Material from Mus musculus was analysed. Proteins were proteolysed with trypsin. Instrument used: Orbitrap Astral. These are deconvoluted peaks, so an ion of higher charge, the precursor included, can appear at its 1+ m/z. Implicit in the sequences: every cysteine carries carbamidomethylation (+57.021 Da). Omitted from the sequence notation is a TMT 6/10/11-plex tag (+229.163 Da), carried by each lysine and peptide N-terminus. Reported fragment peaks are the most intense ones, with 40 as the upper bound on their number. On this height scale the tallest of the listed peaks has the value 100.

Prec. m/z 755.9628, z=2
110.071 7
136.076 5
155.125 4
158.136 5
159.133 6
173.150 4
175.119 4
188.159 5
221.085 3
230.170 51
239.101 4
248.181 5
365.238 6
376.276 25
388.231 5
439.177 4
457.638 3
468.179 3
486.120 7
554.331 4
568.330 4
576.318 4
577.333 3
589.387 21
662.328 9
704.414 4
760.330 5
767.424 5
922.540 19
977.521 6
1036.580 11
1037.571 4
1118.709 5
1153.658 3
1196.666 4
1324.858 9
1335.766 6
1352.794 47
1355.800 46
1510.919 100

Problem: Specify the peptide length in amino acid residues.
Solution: 7 residues long.

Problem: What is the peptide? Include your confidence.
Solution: YGKDNVK, 98%

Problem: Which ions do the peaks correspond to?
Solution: y1 376.276, y3 589.387, y4 704.414, b4 922.540, b5 1036.580, b6^2 568.330, a1 365.238, p 1510.919, imm(Y) 136.076, tag ion 230.170

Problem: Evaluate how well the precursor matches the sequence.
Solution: Expected m/z 755.9635; deviation -0.9 ppm.

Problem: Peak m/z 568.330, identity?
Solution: The signal at m/z 568.330 is annotated b6^2: the first 6 residues (YGKDNV), charge 2+.

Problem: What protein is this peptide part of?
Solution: Glutathione reductase, mitochondrial (Gsr, P47791), residues 413 to 419.